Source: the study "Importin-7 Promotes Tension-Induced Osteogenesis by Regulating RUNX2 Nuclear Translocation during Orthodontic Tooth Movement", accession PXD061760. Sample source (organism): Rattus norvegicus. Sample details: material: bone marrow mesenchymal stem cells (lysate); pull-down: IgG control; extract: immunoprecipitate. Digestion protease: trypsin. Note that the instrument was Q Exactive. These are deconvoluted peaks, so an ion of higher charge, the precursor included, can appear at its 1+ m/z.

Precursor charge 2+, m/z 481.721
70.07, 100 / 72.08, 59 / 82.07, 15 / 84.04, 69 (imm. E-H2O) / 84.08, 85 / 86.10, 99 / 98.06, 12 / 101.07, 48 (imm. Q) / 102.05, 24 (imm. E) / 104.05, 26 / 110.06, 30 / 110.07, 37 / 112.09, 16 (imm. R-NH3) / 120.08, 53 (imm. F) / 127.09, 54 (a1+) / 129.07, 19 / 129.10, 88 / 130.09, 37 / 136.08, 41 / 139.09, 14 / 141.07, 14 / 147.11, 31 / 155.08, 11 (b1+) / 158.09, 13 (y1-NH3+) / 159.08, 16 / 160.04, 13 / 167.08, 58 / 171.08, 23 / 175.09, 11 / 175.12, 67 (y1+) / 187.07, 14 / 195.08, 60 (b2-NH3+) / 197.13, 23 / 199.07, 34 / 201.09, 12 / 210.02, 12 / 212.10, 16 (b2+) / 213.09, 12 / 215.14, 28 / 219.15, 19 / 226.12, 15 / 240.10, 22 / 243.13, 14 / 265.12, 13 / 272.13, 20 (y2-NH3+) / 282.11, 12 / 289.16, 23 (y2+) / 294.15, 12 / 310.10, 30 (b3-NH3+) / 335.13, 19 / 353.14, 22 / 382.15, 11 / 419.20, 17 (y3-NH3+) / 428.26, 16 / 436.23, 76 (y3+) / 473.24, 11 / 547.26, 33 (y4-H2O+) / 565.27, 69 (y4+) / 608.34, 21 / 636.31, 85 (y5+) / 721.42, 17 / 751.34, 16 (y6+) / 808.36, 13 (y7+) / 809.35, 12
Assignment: [+26.0157]-QGDAEFNR
Certainty: strong, 85%
Mods: an acetaldehyde adduct on the N-terminus
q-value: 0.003
Precursor neutral mass: 961.427 Da
Residues whose order the peaks leave open: none